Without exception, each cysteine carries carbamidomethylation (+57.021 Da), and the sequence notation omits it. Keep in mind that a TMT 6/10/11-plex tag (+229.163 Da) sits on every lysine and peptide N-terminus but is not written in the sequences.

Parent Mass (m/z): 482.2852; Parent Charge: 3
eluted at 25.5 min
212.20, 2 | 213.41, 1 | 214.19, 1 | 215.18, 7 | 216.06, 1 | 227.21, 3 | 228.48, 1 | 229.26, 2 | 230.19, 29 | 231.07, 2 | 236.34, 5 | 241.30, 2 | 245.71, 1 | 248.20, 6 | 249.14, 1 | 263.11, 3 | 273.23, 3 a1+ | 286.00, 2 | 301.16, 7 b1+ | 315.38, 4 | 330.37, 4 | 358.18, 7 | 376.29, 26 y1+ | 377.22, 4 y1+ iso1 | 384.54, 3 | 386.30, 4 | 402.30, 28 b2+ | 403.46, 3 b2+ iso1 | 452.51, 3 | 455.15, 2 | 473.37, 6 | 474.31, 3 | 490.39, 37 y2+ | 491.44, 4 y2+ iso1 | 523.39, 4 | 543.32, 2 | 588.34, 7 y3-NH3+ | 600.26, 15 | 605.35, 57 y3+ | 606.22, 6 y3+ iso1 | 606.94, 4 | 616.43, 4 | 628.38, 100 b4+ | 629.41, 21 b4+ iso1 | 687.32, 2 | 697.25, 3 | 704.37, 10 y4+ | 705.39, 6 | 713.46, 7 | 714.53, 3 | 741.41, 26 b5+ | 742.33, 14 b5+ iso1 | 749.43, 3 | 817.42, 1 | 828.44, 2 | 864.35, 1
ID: ATPEIVDNK (confidence 99%)
Backbone bonds with an ion: 7 of 8
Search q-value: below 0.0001
Residues the ladder does not order: P3-E4

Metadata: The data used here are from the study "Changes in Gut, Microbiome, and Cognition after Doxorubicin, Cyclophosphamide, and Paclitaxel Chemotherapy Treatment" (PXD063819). The biological source of the sample is Mus musculus. Protease used: trypsin. Acquisition instrument: Orbitrap Eclipse. Fragment tolerance: 0.5 m/z.